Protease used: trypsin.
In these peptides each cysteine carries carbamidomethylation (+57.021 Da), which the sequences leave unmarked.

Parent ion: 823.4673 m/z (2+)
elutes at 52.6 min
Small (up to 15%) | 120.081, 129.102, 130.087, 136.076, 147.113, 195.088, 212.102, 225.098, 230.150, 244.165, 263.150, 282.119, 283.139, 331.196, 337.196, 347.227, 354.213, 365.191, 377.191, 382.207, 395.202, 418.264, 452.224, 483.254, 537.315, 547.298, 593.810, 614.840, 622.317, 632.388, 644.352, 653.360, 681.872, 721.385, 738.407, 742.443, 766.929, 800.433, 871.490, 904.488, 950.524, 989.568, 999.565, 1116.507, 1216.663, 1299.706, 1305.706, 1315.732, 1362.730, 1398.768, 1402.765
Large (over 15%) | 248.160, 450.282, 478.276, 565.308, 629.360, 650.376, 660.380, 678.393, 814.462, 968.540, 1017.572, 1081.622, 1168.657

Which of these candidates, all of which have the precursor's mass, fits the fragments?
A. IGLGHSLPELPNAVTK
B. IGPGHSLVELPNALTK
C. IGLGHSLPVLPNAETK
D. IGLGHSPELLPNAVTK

A, sequence IGLGHSLPELPNAVTK. Count the b and y ions that match: 24 for A, 5 for B, 16 for C and 21 for D.

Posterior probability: 99%
Peak labels: y1-H2O at 129.102; y1-NH3 at 130.087; y1 at 147.113; internal-GH at 195.088; internal-PN at 212.102; internal-HS at 225.098; y2-H2O at 230.150; y2 at 248.160; internal-GHS at 282.119; internal-PNA at 283.139; y3 at 347.227; internal-GLGH at 365.191; internal-PNAV at 382.207; internal-LGHS at 395.202; y4 at 418.264; a5 at 450.282; b5 at 478.276; internal-PNAVT at 483.254; a6 at 537.315; b6-H2O at 547.298; b6 at 565.308; b12²⁺ at 614.840; internal-PELPNA at 622.317; y6 at 629.360; y12-H2O²⁺ at 644.352; y12²⁺ at 653.360; b7-H2O at 660.380; b7 at 678.393; y13²⁺ at 681.872; y14²⁺ at 738.407; y7 at 742.443; y15²⁺ at 766.929; precursor-H2O²⁺ at 814.462; y8 at 871.490; b9 at 904.488; y9-H2O at 950.524; y9 at 968.540; b10-H2O at 999.565; b10 at 1017.572; y10 at 1081.622; y11 at 1168.657; b13 at 1299.706; y12 at 1305.706; y13 at 1362.730; b14 at 1398.768